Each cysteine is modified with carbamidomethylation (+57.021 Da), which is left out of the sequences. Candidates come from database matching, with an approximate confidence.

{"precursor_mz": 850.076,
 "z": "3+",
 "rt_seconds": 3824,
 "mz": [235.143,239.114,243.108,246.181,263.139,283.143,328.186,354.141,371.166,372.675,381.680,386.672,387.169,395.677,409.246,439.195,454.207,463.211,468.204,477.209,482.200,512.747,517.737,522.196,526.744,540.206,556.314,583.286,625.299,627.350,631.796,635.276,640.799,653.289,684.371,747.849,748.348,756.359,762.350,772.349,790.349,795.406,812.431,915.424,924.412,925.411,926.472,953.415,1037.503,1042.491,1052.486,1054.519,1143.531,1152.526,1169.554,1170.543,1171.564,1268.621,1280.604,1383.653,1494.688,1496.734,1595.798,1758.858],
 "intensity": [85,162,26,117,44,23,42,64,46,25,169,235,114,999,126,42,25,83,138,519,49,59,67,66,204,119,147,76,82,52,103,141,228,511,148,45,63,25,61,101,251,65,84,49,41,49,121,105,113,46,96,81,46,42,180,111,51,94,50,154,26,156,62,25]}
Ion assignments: none made
Potential peptides: not identified
Precursor neutral mass: 2547.206 Da

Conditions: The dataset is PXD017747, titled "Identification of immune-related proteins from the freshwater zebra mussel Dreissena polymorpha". Organism of origin: Dreissena polymorpha. Enzyme used for proteolysis: trypsin. Data were collected on Q Exactive HF.